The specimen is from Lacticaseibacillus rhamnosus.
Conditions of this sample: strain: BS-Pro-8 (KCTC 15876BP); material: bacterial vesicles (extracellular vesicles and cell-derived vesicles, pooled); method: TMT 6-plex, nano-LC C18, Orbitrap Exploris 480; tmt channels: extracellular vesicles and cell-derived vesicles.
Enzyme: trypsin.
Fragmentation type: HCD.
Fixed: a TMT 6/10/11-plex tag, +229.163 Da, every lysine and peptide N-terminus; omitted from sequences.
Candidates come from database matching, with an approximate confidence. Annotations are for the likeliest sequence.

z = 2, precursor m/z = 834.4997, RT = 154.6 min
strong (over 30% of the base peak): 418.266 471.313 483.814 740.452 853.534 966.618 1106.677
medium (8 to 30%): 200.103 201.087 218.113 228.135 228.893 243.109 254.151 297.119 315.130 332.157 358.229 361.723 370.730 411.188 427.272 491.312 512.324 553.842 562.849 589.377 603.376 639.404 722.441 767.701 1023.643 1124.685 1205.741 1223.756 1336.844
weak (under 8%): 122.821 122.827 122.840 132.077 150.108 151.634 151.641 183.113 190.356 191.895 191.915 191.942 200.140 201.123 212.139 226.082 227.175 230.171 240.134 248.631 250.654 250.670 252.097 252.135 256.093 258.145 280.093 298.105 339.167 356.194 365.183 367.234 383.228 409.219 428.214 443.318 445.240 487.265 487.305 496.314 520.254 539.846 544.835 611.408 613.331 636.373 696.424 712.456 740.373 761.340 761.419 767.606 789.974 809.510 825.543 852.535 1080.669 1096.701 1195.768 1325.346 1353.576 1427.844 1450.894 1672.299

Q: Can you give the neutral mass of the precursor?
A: It comes to 1666.985 Da, via (m/z − 1.00728) × 2.

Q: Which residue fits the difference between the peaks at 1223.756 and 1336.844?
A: The spacing comes out at 113.088. That corresponds to leucine or isoleucine (L/I), residue mass 113.084.

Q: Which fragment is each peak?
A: y2 +QA = 218.11; y3 +N = 332.16; y4 +L = 445.24; b1 +Q = 358.23; b2 +L = 471.31; b4 +PA = 639.40; b5 +T = 740.45; b6 +L = 853.53; b7 +I = 966.62; b8 +G = 1023.64; b9 +T = 1124.69; b10 +V = 1223.76; b11 +L = 1336.84; b12 +N = 1450.89; y2-H2O = 200.10; y2-NH3 = 201.09; y3-NH3 = 315.13; y4-NH3 = 428.21; b5-H2O = 722.44; b9-H2O = 1106.68; b10-H2O = 1205.74; a2 = 443.32; a4 = 611.41; a5 = 712.46; a6 = 825.54; a9 = 1096.70; a10 = 1195.77; TV-H2O internal = 183.11; LN-CO internal = 200.14; TV internal = 201.12; LI internal = 227.18; LN internal = 228.14; GTV-H2O internal = 240.13; NQ internal = 243.11; GTV internal = 258.15; LNQ internal = 356.19; LPAT internal = 383.23; PATLI internal = 496.31; intact tag = 230.17

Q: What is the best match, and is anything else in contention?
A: QLPATLIGTVLNQA (0.99)

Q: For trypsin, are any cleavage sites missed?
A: None present.